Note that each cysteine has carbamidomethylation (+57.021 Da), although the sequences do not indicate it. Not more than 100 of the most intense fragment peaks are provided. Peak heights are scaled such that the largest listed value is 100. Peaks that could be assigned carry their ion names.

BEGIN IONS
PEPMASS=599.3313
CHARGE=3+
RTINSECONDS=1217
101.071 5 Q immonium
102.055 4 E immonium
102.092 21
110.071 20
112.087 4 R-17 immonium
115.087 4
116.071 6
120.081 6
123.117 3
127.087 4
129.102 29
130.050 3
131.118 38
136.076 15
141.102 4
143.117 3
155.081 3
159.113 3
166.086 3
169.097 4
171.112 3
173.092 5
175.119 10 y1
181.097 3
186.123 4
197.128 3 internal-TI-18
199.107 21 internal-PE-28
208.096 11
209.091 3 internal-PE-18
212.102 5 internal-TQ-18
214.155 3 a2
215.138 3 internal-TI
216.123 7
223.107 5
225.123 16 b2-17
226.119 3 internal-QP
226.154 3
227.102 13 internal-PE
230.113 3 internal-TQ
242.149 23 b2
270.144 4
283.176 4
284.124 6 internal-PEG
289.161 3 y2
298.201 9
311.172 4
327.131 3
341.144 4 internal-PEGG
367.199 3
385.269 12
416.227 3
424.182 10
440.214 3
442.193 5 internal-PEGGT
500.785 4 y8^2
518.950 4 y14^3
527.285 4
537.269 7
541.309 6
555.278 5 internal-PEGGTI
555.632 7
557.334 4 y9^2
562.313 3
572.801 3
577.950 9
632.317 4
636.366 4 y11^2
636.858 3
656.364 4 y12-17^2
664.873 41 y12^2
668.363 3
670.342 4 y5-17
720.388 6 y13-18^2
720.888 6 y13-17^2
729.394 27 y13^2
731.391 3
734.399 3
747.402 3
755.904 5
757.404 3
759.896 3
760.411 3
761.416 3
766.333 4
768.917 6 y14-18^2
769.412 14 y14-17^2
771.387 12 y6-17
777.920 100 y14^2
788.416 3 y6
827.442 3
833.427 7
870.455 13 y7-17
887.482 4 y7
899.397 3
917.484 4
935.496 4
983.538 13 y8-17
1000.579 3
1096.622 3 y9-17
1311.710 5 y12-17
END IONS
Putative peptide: IQPEGGTIIVTQNRNR (almost certain, 99%)
Chemical formula: C75H130N26O25
Precursor mass error: +1.1 ppm
Protein match: SLAM family member 7 (SLAMF7, Q9NQ25)
Protein positions: 63-78
Observed mass: 1794.972 Da
Order taken from the database: I1-Q2, G6-T7, T11-R14

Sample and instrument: The sample is from Homo sapiens. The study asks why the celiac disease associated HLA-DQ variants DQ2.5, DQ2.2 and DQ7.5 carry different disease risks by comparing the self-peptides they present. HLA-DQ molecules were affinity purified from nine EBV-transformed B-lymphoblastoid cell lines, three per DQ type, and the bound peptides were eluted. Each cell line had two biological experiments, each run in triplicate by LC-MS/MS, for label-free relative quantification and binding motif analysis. Experimental condition: strain: EBV-transformed B-lymphoblastoid cell line; material: cells; medium: RPMI with 10% fetal calf serum; extract: HLA-DQ bound peptides, anti-DQ affinity purification and acid elution; method: nano-LC C18, Q Exactive data-dependent acquisition, positive mode. MS/MS fragmentation: HCD.